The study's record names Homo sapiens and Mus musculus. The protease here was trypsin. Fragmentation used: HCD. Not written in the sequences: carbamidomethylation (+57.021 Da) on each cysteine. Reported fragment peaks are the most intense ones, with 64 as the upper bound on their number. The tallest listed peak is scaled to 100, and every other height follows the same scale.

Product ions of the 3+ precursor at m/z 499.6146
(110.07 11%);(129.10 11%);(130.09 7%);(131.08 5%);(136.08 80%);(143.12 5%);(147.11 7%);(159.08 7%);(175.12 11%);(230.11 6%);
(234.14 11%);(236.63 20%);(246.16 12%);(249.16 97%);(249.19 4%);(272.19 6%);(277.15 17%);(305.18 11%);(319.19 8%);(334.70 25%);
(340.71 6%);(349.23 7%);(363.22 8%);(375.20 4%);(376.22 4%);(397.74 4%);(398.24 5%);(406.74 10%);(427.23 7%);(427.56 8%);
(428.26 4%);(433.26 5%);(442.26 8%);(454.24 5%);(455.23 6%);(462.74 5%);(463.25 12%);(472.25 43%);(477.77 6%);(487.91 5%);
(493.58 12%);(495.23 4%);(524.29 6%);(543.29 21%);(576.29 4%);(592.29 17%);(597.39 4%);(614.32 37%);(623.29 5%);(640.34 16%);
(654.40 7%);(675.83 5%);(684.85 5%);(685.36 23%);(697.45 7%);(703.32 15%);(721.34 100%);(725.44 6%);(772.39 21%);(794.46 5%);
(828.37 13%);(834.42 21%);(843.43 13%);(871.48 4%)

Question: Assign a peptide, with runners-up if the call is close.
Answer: KRAGLQASAAAPEAR
Probability correct: 99%

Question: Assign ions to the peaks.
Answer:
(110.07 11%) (n/a);(129.10 11%) (n/a);(130.09 7%) (n/a);(131.08 5%) (n/a);(136.08 80%) (n/a);(143.12 5%) (n/a);(147.11 7%) (n/a);(159.08 7%) (n/a);(175.12 11%) (y1);(230.11 6%) (internal ASA);
(234.14 11%) (n/a);(236.63 20%) (y4 2+);(246.16 12%) (y2);(249.16 97%) (n/a);(249.19 4%) (n/a);(272.19 6%) (n/a);(277.15 17%) (n/a);(305.18 11%) (n/a);(319.19 8%) (b6-NH3 2+);(334.70 25%) (n/a);
(340.71 6%) (n/a);(349.23 7%) (n/a);(363.22 8%) (b7 2+);(375.20 4%) (y3);(376.22 4%) (n/a);(397.74 4%) (b8-H2O 2+);(398.24 5%) (n/a);(406.74 10%) (b8 2+);(427.23 7%) (n/a);(427.56 8%) (n/a);
(428.26 4%) (n/a);(433.26 5%) (b9-H2O 2+);(442.26 8%) (b9 2+);(454.24 5%) (y4-H2O);(455.23 6%) (y4-NH3);(462.74 5%) (n/a);(463.25 12%) (n/a);(472.25 43%) (y4);(477.77 6%) (b10 2+);(487.91 5%) (n/a);
(493.58 12%) (n/a);(495.23 4%) (n/a);(524.29 6%) (n/a);(543.29 21%) (y5);(576.29 4%) (n/a);(592.29 17%) (n/a);(597.39 4%) (n/a);(614.32 37%) (y6);(623.29 5%) (n/a);(640.34 16%) (n/a);
(654.40 7%) (b6);(675.83 5%) (n/a);(684.85 5%) (n/a);(685.36 23%) (y7);(697.45 7%) (a7);(703.32 15%) (n/a);(721.34 100%) (n/a);(725.44 6%) (b7);(772.39 21%) (y8);(794.46 5%) (b8-H2O);
(828.37 13%) (n/a);(834.42 21%) (n/a);(843.43 13%) (y9);(871.48 4%) (n/a)

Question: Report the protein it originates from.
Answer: AMP deaminase 2 (Ampd2, Q9DBT5, Mus musculus), residues 18 to 32.

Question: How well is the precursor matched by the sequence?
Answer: The calculated m/z comes out at 499.6146, for an error of 0.0 ppm.

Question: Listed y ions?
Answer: y1, y2, y3, y4, y5, y6, y7, y8 and y9.

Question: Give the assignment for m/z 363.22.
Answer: At m/z 363.22 the ion is b7 2+, which denotes the first 7 residues (KRAGLQA), charge 2+.